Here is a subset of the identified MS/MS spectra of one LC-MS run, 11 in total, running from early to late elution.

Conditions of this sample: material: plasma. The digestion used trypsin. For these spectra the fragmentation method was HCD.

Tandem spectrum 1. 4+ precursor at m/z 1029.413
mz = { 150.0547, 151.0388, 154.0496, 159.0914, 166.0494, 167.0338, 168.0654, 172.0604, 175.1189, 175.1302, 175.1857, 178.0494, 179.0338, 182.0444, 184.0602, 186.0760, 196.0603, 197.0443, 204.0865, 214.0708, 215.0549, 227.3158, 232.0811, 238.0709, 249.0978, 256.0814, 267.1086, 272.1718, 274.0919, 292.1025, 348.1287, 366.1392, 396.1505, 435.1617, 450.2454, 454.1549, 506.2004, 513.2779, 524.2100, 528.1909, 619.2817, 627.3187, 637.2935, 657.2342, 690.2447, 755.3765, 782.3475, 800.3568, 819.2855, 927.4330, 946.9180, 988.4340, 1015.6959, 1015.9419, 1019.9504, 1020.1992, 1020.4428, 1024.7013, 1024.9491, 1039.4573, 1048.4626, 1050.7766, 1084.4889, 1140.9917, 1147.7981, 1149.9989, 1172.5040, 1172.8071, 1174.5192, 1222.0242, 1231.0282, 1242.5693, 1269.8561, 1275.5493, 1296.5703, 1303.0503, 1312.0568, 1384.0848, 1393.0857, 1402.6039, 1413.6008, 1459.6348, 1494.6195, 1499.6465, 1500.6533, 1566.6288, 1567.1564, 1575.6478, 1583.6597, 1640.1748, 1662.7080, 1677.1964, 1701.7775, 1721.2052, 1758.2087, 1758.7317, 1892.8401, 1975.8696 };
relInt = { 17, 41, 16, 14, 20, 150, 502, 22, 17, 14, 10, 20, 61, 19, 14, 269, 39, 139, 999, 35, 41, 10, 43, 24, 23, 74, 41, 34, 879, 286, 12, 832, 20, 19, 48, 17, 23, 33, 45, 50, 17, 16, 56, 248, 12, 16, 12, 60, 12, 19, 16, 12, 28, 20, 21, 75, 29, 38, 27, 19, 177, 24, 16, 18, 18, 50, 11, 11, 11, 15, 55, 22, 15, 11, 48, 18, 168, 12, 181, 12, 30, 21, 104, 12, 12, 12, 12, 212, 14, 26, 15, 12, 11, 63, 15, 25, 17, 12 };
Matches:
#1 EHEGAIYPDNTTDFQR plus an N-glycan near 2222 Da; its composition is open	high
Observed mass: 4113.623 Da
Peak identities:
175.1189,y1
450.2454,y3
267.1086,b2
396.1505,b3
524.2100,b5
637.2935,b6
800.3568,b7
249.0978,b2-18
435.1617,b4-18
506.2004,b5-18
619.2817,b6-18
782.3475,b7-18
168.0654,oxonium HexNAc-2H2O
186.0760,oxonium HexNAc-H2O
204.0865,oxonium HexNAc
274.0919,oxonium NeuAc-H2O
292.1025,oxonium NeuAc
366.1392,oxonium HexHexNAc
528.1909,oxonium Hex2HexNAc
657.2342,oxonium HexHexNAcNeuAc
946.9180,Y0^2+
1048.4626,Y1^2+
1149.9989,Y2^2+
1231.0282,Y3^2+
1312.0568,Y4^2+
1393.0857,Y5^2+
1892.8401,Y0

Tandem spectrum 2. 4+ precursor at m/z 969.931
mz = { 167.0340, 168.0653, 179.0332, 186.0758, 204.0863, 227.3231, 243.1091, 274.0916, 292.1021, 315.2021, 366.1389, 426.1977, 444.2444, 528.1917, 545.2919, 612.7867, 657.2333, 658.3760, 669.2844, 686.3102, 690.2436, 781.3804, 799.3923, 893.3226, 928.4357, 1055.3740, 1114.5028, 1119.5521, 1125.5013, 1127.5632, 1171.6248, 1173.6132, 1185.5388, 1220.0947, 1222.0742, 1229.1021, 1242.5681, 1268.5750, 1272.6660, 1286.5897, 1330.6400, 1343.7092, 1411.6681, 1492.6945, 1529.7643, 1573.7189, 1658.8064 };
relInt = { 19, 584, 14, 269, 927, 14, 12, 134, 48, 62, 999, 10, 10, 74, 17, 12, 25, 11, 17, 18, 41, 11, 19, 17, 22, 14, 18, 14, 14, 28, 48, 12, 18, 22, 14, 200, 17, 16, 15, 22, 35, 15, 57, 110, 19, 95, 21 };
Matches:
#1 ADGTVNQIEGEATPVNLTEPAK with an N-glycan of about 1623 Da, composition not settled	high
Observed mass: 3875.695 Da
Peak identities:
315.2021,y3
444.2444,y4
545.2919,y5
658.3760,y6
686.3102,b7
799.3923,b8
928.4357,b9
1114.5028,b11
1185.5388,b12
1286.5897,b13
426.1977,b5-18
669.2844,b7-17
781.3804,b8-18
1268.5750,b13-18
168.0653,oxonium HexNAc-2H2O
186.0758,oxonium HexNAc-H2O
204.0863,oxonium HexNAc
366.1389,oxonium HexHexNAc
528.1917,oxonium Hex2HexNAc
1127.5632,Y0^2+
1229.1021,Y1^2+
1330.6400,Y2^2+
1411.6681,Y3^2+
1492.6945,Y4^2+
1573.7189,Y5^2+
243.1091,int. NQ

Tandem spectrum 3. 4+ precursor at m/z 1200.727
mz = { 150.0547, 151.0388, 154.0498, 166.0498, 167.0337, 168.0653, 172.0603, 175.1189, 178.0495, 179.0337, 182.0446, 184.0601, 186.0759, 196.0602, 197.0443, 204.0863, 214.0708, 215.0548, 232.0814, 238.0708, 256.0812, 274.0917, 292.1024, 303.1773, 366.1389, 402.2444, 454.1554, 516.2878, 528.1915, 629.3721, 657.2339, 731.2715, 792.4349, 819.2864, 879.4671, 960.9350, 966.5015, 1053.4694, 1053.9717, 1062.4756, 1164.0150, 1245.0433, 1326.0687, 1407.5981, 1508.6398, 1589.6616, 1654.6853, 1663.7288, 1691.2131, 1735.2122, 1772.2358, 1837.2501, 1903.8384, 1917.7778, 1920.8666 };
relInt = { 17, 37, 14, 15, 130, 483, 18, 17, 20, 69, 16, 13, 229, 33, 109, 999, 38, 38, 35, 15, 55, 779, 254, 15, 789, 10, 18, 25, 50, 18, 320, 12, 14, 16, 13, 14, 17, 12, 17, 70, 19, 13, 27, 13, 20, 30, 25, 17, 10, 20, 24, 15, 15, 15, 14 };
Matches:
#1 QNQC(cam)FYNSSYLNVQR plus an N-glycan near 2879 Da; its composition is open	high
Observed mass: 4798.879 Da
Peak identities:
175.1189,y1
303.1773,y2
402.2444,y3
516.2878,y4
629.3721,y5
792.4349,y6
879.4671,y7
966.5015,y8
168.0653,oxonium HexNAc-2H2O
186.0759,oxonium HexNAc-H2O
204.0863,oxonium HexNAc
274.0917,oxonium NeuAc-H2O
292.1024,oxonium NeuAc
366.1389,oxonium HexHexNAc
528.1915,oxonium Hex2HexNAc
657.2339,oxonium HexHexNAcNeuAc
960.9350,Y0^2+
1062.4756,Y1^2+
1164.0150,Y2^2+
1245.0433,Y3^2+
1326.0687,Y4^2+
1920.8666,Y0

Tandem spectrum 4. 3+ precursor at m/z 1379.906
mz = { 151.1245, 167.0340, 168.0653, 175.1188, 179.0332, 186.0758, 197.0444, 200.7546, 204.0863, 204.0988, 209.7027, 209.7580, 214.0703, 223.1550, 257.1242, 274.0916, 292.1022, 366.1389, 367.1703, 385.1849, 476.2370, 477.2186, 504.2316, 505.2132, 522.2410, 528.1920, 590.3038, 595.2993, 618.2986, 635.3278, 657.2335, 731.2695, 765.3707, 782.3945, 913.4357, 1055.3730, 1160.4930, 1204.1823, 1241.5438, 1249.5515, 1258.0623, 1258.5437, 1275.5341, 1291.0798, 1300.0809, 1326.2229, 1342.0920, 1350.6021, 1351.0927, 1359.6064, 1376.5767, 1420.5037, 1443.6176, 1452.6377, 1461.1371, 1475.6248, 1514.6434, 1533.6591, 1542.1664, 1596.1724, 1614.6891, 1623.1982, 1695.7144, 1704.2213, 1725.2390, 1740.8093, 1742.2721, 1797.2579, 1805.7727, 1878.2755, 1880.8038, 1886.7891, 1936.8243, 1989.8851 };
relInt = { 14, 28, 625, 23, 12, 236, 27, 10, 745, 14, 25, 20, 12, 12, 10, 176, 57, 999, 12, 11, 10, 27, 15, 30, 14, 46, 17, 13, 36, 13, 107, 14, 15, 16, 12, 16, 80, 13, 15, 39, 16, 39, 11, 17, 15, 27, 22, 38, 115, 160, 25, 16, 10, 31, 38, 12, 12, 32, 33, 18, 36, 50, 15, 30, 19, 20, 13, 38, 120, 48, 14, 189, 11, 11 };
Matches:
#1 QQQHLFGSNVTDC(cam)SGNFC(cam)LFR plus an N-glycan near 1623 Da; its composition is open	high
Observed mass: 4136.696 Da
Peak identities:
175.1188,y1
595.2993,y4
913.4357,y7
1160.4930,y9
1275.5341,y10
1376.5767,y11
1475.6248,y12
1880.8038,y16
257.1242,b2
385.1849,b3
522.2410,b4
635.3278,b5
782.3945,b6
367.1703,b3-18
504.2316,b4-18
505.2132,b4-17
618.2986,b5-17
765.3707,b6-17
168.0653,oxonium HexNAc-2H2O
186.0758,oxonium HexNAc-H2O
204.0863,oxonium HexNAc
366.1389,oxonium HexHexNAc
528.1920,oxonium Hex2HexNAc
1258.0623,Y0^2+
1359.6064,Y1^2+
1461.1371,Y2^2+
1542.1664,Y3^2+
1623.1982,Y4^2+
1704.2213,Y5^2+

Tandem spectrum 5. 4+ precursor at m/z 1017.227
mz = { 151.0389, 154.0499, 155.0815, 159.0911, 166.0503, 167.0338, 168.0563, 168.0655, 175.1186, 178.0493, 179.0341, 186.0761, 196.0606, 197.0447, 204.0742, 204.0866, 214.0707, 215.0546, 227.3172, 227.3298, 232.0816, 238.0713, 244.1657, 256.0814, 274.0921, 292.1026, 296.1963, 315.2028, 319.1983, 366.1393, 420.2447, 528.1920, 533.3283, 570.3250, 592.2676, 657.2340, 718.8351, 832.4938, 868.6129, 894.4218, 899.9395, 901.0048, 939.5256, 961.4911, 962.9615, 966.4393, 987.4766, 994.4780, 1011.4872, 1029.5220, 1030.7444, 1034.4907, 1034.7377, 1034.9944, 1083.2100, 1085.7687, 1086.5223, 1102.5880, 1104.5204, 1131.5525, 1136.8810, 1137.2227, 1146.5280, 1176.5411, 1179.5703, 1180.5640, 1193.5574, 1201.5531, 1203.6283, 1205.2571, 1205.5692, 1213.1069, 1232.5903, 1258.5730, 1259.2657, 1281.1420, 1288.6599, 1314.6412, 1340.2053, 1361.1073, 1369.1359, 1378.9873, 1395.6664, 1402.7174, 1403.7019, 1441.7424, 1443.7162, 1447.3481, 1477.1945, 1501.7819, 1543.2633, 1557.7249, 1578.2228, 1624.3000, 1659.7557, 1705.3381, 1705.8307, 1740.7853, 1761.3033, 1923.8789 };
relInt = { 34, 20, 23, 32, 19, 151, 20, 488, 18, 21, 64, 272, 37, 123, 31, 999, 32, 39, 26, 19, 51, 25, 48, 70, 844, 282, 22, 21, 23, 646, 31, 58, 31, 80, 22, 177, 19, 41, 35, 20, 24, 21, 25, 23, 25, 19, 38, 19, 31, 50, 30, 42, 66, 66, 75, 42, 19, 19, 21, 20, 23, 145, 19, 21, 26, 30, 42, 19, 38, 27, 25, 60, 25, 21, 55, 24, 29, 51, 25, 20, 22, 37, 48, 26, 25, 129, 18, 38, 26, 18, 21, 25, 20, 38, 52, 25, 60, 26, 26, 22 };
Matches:
#1 MVSHHN(HexNAc3Hex3NeuAc1)LTTGATLINEQWLLTTAK	high
Calculated monoisotopic mass: 4064.8770 Da | Observed mass: 4064.879 Da | Order not shown by the fragments: M1-H5, N6-I14, N15-Q17, W18-L19, T22-K24
Peak identities:
319.1983,y3
420.2447,y4
533.3283,y5
832.4938,y7
1203.6283,y10
592.2676,b5
1232.5903,b12-18
168.0655,oxonium HexNAc-2H2O
186.0761,oxonium HexNAc-H2O
204.0866,oxonium HexNAc
274.0921,oxonium NeuAc-H2O
292.1026,oxonium NeuAc
366.1393,oxonium HexHexNAc
528.1920,oxonium Hex2HexNAc
657.2340,oxonium HexHexNAcNeuAc
961.4911,Y1^3+
1083.2100,Y3^3+
1137.2227,Y4^3+
1340.2053,Y0^2+
1441.7424,Y1^2+
1543.2633,Y2^2+
1624.3000,Y3^2+
1705.3381,Y4^2+
159.0911,imm W
1705.8307,Y4^2+ M+1

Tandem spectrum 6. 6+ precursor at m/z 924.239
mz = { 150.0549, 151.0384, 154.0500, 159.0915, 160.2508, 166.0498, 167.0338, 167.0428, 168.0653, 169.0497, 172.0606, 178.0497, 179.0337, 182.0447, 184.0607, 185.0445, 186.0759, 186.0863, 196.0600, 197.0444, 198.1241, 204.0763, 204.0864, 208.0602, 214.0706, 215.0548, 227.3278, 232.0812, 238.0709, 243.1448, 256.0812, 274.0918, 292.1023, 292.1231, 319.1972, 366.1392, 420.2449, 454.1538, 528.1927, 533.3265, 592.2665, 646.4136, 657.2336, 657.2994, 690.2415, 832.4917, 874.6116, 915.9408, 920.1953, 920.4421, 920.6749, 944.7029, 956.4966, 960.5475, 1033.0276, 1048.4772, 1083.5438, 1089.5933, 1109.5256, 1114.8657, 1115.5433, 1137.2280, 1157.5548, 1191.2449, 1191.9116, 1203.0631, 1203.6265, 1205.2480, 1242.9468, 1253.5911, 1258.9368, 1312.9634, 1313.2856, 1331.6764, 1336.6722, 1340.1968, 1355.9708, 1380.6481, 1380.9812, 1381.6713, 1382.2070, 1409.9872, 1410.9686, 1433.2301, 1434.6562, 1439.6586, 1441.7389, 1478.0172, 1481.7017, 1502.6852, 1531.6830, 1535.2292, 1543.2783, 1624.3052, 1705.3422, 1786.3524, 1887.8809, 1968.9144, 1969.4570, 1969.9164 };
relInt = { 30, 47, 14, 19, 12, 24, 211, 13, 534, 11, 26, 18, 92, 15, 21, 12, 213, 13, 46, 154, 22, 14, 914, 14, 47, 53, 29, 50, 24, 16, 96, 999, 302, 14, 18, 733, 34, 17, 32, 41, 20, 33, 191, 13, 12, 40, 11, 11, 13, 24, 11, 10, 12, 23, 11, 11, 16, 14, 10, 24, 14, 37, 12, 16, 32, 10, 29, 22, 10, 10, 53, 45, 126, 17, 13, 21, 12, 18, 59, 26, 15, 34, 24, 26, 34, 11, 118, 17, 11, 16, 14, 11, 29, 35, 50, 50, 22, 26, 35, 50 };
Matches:
#1 MVSHHN(HexNAc5Hex6NeuAc3)LTTGATLINEQWLLTTAK	high
Calculated monoisotopic mass: 5539.3851 Da | Observed mass: 5539.390 Da | Order not shown by the fragments: M1-H5, N6-T8, T9-I14, T22-K24
Peak identities:
319.1972,y3
420.2449,y4
533.3265,y5
646.4136,y6
832.4917,y7
960.5475,y8
1089.5933,y9
1203.6265,y10
592.2665,b5
920.4421,b8
915.9408,b17-17^2+
168.0653,oxonium HexNAc-2H2O
186.0759,oxonium HexNAc-H2O
204.0864,oxonium HexNAc
274.0918,oxonium NeuAc-H2O
292.1023,oxonium NeuAc
366.1392,oxonium HexHexNAc
528.1927,oxonium Hex2HexNAc
657.2336,oxonium HexHexNAcNeuAc
1137.2280,Y4^3+
1191.2449,Y5^3+
1340.1968,Y0^2+
1441.7389,Y1^2+
1543.2783,Y2^2+
1624.3052,Y3^2+
1705.3422,Y4^2+
1786.3524,Y5^2+
159.0915,imm W

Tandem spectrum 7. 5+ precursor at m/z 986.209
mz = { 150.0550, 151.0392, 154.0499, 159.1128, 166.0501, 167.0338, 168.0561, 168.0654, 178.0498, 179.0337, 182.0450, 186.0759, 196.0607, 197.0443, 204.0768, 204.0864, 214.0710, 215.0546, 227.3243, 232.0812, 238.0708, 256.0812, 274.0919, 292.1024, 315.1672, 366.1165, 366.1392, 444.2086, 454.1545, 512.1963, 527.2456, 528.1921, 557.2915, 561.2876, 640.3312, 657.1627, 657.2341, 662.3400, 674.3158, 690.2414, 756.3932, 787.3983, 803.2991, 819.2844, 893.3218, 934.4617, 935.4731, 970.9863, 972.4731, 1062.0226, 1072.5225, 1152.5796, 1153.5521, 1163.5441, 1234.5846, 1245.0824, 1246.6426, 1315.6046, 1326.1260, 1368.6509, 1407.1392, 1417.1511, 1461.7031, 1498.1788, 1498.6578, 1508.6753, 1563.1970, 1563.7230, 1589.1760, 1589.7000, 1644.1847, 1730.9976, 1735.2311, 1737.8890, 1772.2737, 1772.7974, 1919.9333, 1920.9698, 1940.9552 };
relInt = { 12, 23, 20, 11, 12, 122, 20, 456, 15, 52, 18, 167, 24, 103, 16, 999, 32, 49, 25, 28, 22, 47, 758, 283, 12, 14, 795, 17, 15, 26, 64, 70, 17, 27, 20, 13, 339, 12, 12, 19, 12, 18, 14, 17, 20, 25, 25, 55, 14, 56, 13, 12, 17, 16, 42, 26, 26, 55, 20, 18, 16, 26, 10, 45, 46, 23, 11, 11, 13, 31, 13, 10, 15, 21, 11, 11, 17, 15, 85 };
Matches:
#1 SVQEIQATFFYFTPN(HexNAc5Hex6Fuc1NeuAc3)K	high
Calculated monoisotopic mass: 4926.0045 Da | Observed mass: 4926.009 Da | Order not shown by the fragments: S1-Q3, Q6-A7, T8-F12, T13-K16
Peak identities:
315.1672,b3
444.2086,b4
557.2915,b5
756.3932,b7
1461.7031,b12
159.1128,a2
168.0654,oxonium HexNAc-2H2O
186.0759,oxonium HexNAc-H2O
204.0864,oxonium HexNAc
274.0919,oxonium NeuAc-H2O
292.1024,oxonium NeuAc
366.1392,oxonium HexHexNAc
512.1963,oxonium HexHexNAcFuc
528.1921,oxonium Hex2HexNAc
657.2341,oxonium HexHexNAcNeuAc
1062.0226,Y1^2+
1919.9333,Y0

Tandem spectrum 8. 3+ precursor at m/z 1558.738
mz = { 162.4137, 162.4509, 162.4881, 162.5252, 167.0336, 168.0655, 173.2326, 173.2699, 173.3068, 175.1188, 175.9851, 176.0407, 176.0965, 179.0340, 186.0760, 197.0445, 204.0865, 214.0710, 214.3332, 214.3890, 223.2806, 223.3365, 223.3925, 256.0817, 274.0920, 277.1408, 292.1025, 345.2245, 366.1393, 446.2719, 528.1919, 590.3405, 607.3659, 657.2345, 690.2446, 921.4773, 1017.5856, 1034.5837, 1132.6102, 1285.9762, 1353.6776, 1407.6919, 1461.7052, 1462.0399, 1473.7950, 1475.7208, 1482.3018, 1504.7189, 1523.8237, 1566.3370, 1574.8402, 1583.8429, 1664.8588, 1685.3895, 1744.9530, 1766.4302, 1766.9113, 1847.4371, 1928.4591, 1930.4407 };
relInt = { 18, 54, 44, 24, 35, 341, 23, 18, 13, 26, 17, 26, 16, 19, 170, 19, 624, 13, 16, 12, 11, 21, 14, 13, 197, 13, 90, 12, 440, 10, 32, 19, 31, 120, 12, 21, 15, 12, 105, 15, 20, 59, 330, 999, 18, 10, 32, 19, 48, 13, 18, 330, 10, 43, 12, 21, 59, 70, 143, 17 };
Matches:
#1 LSLHRPALEDLLLGSEAN(HexNAc3Hex5NeuAc1)LTC(cam)TLTGLR	high
Calculated monoisotopic mass: 4673.1886 Da | Observed mass: 4673.192 Da | Order not shown by the fragments: L1-R5, P6-E9, L11-E16, A17-L19, T20-L23, G25-L26
Peak identities:
175.1188,y1
345.2245,y3
446.2719,y4
921.4773,y8
607.3659,b5
1017.5856,b9
1132.6102,b10
1744.9530,b16
1475.7208,y14-17
590.3405,b5-17
168.0655,oxonium HexNAc-2H2O
186.0760,oxonium HexNAc-H2O
204.0865,oxonium HexNAc
274.0920,oxonium NeuAc-H2O
292.1025,oxonium NeuAc
366.1393,oxonium HexHexNAc
528.1919,oxonium Hex2HexNAc
657.2345,oxonium HexHexNAcNeuAc
1285.9762,Y5^3+
1482.3018,Y0^2+
1583.8429,Y1^2+
1685.3895,Y2^2+
1847.4371,Y4^2+
1928.4591,Y5^2+

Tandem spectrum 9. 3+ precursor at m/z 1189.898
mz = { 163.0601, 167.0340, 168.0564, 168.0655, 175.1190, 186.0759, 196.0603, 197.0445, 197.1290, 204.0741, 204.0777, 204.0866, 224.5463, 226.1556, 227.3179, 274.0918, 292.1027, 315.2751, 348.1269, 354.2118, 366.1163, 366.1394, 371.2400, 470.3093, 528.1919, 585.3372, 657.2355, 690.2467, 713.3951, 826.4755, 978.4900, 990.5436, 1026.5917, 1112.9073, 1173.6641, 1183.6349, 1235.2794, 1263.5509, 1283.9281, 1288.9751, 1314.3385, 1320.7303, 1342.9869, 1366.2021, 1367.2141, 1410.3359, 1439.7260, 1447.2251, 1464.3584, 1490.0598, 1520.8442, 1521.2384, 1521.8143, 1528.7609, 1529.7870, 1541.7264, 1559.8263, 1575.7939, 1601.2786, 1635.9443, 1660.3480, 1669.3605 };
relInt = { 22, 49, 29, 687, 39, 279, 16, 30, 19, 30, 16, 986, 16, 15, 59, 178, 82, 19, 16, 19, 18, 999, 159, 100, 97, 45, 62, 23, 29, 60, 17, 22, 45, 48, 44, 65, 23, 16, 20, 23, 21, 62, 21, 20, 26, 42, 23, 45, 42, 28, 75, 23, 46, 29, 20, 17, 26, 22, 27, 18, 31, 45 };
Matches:
#1 VSNQTLSLFFTVLQDVPVR plus an N-glycan near 1403 Da; its composition is open, taking the precursor as the M+1 isotope peak	high
Observed mass: 3566.672 Da
Peak identities:
175.1190,y1
371.2400,y3
470.3093,y4
585.3372,y5
713.3951,y6
826.4755,y7
1026.5917,y9
1173.6641,y10
1320.7303,y11
1520.8442,y13
354.2118,y3-17
168.0655,oxonium HexNAc-2H2O
186.0759,oxonium HexNAc-H2O
204.0866,oxonium HexNAc
366.1394,oxonium HexHexNAc
528.1919,oxonium Hex2HexNAc
1183.6349,Y1^2+
1366.2021,Y3^2+
1447.2251,Y4^2+
197.1290,int. VP

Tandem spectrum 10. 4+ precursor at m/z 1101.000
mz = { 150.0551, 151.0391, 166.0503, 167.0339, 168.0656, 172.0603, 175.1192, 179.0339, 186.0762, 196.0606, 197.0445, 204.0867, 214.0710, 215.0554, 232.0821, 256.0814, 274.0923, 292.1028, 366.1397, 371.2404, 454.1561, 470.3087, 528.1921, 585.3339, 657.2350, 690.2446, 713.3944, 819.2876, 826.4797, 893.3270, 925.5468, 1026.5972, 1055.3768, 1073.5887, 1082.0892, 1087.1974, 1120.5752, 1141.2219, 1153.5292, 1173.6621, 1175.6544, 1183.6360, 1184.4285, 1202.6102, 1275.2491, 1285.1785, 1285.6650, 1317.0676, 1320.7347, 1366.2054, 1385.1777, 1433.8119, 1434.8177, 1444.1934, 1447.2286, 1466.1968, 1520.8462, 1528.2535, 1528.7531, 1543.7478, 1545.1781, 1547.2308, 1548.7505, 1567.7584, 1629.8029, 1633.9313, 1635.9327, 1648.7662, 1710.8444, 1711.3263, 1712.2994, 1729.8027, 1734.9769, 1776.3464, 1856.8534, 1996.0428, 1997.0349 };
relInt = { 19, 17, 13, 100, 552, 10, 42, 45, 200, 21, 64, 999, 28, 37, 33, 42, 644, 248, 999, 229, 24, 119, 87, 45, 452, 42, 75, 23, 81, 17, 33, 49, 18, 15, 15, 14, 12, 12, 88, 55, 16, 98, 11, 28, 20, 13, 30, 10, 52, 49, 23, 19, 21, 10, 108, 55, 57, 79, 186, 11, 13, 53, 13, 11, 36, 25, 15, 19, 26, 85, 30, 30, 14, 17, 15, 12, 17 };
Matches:
#1 VSN(HexNAc4Hex7NeuAc1)QTLSLFFTVLQDVPVR	high
Calculated monoisotopic mass: 4399.9562 Da | Observed mass: 4399.971 Da | Order not shown by the fragments: V1-Q4, P17-V18
Peak identities:
175.1192,y1
371.2404,y3
470.3087,y4
585.3339,y5
713.3944,y6
826.4797,y7
925.5468,y8
1026.5972,y9
1173.6621,y10
1320.7347,y11
1433.8119,y12
1520.8462,y13
1633.9313,y14
1734.9769,y15
1120.5752,b10-17
168.0656,oxonium HexNAc-2H2O
186.0762,oxonium HexNAc-H2O
204.0867,oxonium HexNAc
274.0923,oxonium NeuAc-H2O
292.1028,oxonium NeuAc
366.1397,oxonium HexHexNAc
528.1921,oxonium Hex2HexNAc
657.2350,oxonium HexHexNAcNeuAc
1082.0892,Y0^2+
1183.6360,Y1^2+
1285.1785,Y2^2+
1366.2054,Y3^2+
1447.2286,Y4^2+
1528.2535,Y5^2+
1434.8177,y12 M+1
1528.7531,Y5^2+ M+1

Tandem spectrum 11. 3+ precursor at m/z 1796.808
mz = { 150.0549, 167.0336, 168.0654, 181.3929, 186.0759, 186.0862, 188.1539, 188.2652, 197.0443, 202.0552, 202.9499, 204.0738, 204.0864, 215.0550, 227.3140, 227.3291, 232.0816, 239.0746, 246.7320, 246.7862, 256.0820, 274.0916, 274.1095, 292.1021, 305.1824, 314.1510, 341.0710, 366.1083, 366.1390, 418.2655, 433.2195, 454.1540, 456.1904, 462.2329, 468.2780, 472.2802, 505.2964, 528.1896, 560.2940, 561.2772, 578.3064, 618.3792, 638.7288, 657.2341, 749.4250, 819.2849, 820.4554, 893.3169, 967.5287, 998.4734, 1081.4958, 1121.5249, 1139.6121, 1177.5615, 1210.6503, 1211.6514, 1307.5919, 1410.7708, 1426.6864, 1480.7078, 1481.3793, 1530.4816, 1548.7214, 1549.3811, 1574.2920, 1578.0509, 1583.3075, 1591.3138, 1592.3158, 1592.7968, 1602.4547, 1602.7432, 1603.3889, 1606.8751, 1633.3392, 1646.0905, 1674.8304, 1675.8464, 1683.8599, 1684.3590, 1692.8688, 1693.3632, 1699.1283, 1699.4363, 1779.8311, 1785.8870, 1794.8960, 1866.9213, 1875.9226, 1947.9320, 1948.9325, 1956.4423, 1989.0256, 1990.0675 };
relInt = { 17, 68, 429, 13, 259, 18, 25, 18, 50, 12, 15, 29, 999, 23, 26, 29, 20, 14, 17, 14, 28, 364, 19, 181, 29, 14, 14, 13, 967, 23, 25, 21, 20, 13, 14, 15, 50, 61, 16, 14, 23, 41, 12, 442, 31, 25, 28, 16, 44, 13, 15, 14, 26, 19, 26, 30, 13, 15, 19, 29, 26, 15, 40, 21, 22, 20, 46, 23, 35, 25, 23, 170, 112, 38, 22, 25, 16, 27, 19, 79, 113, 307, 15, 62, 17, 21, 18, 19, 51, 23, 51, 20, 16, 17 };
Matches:
#1 QLAHQSN(HexNAc4Hex5NeuAc2)STNIFFSPVSIATAFAMLSLGTK at M+2	high
Calculated monoisotopic mass: 5385.4002 Da | Observed mass: 5387.402 Da (M+2 peak) | Order not shown by the fragments: Q1-Q5, S6-N10, I11-S14, P15-V16, S17-I18, T20-A21, G28-K30
Peak identities:
305.1824,y3
418.2655,y4
505.2964,y5
618.3792,y6
749.4250,y7
820.4554,y8
967.5287,y9
1139.6121,y11
1210.6503,y12
1410.7708,y14
1606.8751,y16
578.3064,b5
1081.4958,b10
433.2195,b4-17
560.2940,b5-18
561.2772,b5-17
1177.5615,b11-17
168.0654,oxonium HexNAc-2H2O
186.0759,oxonium HexNAc-H2O
204.0864,oxonium HexNAc
274.0916,oxonium NeuAc-H2O
292.1021,oxonium NeuAc
366.1390,oxonium HexHexNAc
528.1896,oxonium Hex2HexNAc
657.2341,oxonium HexHexNAcNeuAc
1591.3138,Y0^2+
1692.8688,Y1^2+
1956.4423,Y4^2+
468.2780,int. PVSIA
1211.6514,y12 M+1
1693.3632,Y1^2+ M+1